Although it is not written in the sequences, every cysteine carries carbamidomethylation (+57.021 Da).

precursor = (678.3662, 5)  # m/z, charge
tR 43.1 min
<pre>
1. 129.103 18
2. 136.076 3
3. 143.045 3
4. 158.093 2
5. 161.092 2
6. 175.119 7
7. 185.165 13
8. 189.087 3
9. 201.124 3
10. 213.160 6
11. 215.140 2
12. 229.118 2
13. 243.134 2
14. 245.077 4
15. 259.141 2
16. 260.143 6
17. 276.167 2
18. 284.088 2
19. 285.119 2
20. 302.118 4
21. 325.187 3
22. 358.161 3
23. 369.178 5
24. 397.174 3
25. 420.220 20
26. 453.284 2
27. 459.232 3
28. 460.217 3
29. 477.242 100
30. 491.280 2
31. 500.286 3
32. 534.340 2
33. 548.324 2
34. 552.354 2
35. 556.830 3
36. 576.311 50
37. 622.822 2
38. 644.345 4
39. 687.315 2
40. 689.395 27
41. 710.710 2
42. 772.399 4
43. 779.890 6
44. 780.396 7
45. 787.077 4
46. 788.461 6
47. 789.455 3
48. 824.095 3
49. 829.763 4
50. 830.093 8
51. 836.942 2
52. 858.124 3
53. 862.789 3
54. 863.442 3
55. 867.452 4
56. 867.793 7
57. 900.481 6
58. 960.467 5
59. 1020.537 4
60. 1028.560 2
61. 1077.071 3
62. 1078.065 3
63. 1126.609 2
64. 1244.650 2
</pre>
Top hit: STMKPVQKVLEDSDLKKSDIDEIVLVGGSTR
Certainty: 99%
Mods: none; Mass error: -0.6 ppm; Bond coverage: 16 of 30; From protein: Endoplasmic reticulum chaperone BiP (HSPA5, P11021)
Fragment annotation: y1-NH3 (158.093), a2 (161.092), y1 (175.119), int. VL-CO (185.165), b2 (189.087), int. DL-CO (201.124), int. VL (213.160), int. LE-CO (215.140), int. DL (229.118), int. LE (243.134), int. ED (245.077), y2-NH3 (259.141), int. MK (260.143), y2 (276.167), b3-H2O (302.118), int. PVQ (325.187), int. LED (358.161), y4 (420.220), int. KPVQ (453.284), y5-H2O (459.232), y5-NH3 (460.217), y5 (477.242), b9-H2O++ (491.280), b9++ (500.286), int. PVQKV (552.354), b10++ (556.830), y6 (576.311), b6 (644.345), y7 (689.395), b19+++ (710.710), b7 (772.399), b14++ (779.890), b14++ iso1 (780.396), y8 (788.461), b22+++ (829.763), b22+++ iso1 (830.093), b23+++ (867.452), b23+++ iso1 (867.793), y23++ (1244.650)

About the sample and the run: Sample organism: Homo sapiens. Cleavage enzyme: trypsin. Acquired with HCD fragmentation.